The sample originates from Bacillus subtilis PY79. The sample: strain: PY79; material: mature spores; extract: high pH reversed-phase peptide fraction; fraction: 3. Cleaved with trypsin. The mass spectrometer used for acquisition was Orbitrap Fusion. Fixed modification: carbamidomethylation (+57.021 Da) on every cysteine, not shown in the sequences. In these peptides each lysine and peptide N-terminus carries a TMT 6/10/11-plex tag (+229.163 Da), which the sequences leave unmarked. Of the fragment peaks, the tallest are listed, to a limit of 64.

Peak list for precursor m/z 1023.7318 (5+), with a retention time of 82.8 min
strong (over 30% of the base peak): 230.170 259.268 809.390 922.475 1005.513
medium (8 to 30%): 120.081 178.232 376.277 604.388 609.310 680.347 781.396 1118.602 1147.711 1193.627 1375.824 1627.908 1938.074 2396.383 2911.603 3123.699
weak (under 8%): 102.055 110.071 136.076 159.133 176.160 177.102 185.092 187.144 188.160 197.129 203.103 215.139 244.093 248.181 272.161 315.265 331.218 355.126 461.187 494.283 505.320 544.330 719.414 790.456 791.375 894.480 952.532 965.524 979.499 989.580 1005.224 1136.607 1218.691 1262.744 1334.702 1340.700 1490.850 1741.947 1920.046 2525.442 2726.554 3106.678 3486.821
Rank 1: TYDAEITLGFSTTTEDQTGETVETKPVNHDIDKADVEK - very strong, 99%
Mods: only the fixed ones; Molecular formula: C211[13C]16H361N49[15N]4O79; Calculated monoisotopic mass: 5113.6278 Da; Matched intensity: 76%; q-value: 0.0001; Protein: tRNA pseudouridine synthase B (truB, P32732); Residues: 66-103; Organism: Bacillus subtilis
Fragment annotation: 376.277 y1, 505.320 y2, 604.388 y3, 719.414 y4, 790.456 y5, 1147.711 y6, 1262.744 y7, 1375.824 y8, 1490.850 y9, 1627.908 y10, 1741.947 y11, 1938.074 y13, 2396.383 y15, 2525.442 y16, 2911.603 y20, 331.218 b1, 494.283 b2, 609.310 b3, 680.347 b4, 809.390 b5, 922.475 b6, 1136.607 b8, 1193.627 b9, 1340.700 b10, 3123.699 y22-NH3, 791.375 b5-H2O, 1005.513 b7-H2O, 1118.602 b8-H2O, 781.396 a5, 894.480 a6, 185.092 int. TT-H2O, 187.144 int. IT-CO, 197.129 int. PV, 203.103 int. TT, 215.139 int. IT, 244.093 int. DQ, 272.161 int. TLG, 544.330 int. DKA, 102.055 immonium E, 110.071 immonium H, 120.081 immonium F, 136.076 immonium Y, 230.170 cleaved tag